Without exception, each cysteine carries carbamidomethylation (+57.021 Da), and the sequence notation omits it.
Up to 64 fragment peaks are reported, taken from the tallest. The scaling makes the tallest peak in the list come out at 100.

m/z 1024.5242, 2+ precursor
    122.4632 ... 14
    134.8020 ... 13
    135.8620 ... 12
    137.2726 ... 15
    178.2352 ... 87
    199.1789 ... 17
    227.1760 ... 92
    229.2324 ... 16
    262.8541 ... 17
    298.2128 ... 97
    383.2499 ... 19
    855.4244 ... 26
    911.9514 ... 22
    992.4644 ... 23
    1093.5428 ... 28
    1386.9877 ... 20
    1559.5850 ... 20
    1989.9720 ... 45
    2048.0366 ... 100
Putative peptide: LLAVNDTDITHATHEQAAK (confidence 60%) / none of these (confidence 40%)
Neutral mass: 2047.034 Da
Peak labels: a2+ = 199.1789; b2+ = 227.1760; b3+ = 298.2128; y8+ = 855.4244; y10+ = 1093.5428; parent+ = 2048.0366

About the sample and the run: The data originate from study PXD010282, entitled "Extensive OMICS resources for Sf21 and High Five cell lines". The study covers Spodoptera frugiperda and Trichoplusia ni. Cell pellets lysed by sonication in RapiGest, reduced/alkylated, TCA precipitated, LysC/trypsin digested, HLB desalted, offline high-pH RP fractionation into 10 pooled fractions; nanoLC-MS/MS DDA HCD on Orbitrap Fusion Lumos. Conditions of this sample: strain: High Five; material: cells; extract: tryptic peptides, high pH reversed-phase prefractionated; method: MaxQuant Andromeda peak list, HCD FTMS. Cleaved with trypsin. These are deconvoluted peaks, so an ion of higher charge, the precursor included, can appear at its 1+ m/z.